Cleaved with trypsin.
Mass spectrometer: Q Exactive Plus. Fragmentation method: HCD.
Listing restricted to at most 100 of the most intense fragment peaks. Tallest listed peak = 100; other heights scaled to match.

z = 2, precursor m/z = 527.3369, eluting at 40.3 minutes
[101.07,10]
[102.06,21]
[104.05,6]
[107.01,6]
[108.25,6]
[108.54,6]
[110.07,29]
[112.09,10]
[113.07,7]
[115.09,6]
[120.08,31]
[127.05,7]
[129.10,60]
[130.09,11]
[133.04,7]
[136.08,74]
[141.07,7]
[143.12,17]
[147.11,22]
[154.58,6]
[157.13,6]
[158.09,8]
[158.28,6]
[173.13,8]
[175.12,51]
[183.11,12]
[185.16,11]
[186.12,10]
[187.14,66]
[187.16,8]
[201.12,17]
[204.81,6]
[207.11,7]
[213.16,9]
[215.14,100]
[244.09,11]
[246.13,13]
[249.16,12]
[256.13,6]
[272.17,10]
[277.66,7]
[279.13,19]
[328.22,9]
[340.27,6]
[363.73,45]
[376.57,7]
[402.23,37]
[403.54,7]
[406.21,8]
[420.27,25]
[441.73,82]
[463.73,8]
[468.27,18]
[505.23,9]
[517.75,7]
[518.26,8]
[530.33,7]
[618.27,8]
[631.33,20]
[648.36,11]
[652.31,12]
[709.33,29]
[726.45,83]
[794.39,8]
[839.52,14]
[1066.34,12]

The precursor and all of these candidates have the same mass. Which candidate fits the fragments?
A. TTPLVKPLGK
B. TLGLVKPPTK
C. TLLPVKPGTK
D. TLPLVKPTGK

C
b and y ions matched: 1 for A, 4 for B, 8 for C and 6 for D.

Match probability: 99%
Assigned peaks:
- 215.14: b2
- 726.45: y7
- 187.14: a2
- 129.10: y1-H2O
- 363.73: y7²⁺
- 402.23: y4
- 420.27: y8²⁺
- 147.11: y1
- 130.09: y1-NH3
- 328.22: b3
- 530.33: y5
- 256.13: int(PGT)